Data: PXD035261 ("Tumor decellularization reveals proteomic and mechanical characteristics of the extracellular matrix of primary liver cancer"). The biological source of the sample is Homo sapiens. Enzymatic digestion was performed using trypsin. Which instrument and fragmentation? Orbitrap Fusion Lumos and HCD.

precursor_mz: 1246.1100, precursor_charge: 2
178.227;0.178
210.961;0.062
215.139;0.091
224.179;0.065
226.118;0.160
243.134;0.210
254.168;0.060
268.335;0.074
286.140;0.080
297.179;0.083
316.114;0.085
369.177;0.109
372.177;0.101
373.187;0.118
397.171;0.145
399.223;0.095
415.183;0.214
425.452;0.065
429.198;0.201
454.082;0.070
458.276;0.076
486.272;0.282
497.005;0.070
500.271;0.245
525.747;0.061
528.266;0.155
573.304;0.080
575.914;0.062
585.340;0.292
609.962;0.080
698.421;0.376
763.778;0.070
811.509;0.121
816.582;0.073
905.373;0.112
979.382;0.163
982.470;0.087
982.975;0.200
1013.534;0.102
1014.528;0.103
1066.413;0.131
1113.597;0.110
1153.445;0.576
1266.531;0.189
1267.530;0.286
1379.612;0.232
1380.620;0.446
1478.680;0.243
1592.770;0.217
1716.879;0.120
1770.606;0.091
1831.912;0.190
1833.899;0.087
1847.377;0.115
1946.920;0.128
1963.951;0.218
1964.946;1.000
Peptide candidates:
- IEEGVPQFLVLISSGKSDDEVDD, probability 90%
Elemental formula: C108H171N25O42 | Monoisotopic mass: 2490.2013 Da | Backbone bonds with an ion: 10 of 22 | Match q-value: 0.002 | Source protein: Collagen alpha-3(VI) chain (COL6A3, P12111) | Protein positions: 1332-1354 | Protein's organism: Homo sapiens
Marked peaks:
178.227;0.178 <?>
210.961;0.062 <?>
215.139;0.091 <a2>
224.179;0.065 <?>
226.118;0.160 <?>
243.134;0.210 <b2>
254.168;0.060 <?>
268.335;0.074 <?>
286.140;0.080 <internal-EGV>
297.179;0.083 <?>
316.114;0.085 <internal-EEG>
369.177;0.109 <?>
372.177;0.101 <b3>
373.187;0.118 <internal-PQF>
397.171;0.145 <?>
399.223;0.095 <?>
415.183;0.214 <internal-EEGV>
425.452;0.065 <?>
429.198;0.201 <b4>
454.082;0.070 <?>
458.276;0.076 <?>
486.272;0.282 <internal-PQFL>
497.005;0.070 <?>
500.271;0.245 <a5>
525.747;0.061 <?>
528.266;0.155 <b5>
573.304;0.080 <?>
575.914;0.062 <?>
585.340;0.292 <internal-PQFLV>
609.962;0.080 <?>
698.421;0.376 <internal-PQFLVL>
763.778;0.070 <?>
811.509;0.121 <?>
816.582;0.073 <?>
905.373;0.112 <?>
979.382;0.163 <y9>
982.470;0.087 <y18^2+>
982.975;0.200 <y18^2+ isotope>
1013.534;0.102 <b9>
1014.528;0.103 <?>
1066.413;0.131 <y10>
1113.597;0.110 <?>
1153.445;0.576 <y11>
1266.531;0.189 <y12>
1267.530;0.286 <y12 isotope>
1379.612;0.232 <y13>
1380.620;0.446 <?>
1478.680;0.243 <y14>
1592.770;0.217 <?>
1716.879;0.120 <?>
1770.606;0.091 <?>
1831.912;0.190 <?>
1833.899;0.087 <?>
1847.377;0.115 <?>
1946.920;0.128 <y18-17>
1963.951;0.218 <y18>
1964.946;1.000 <?>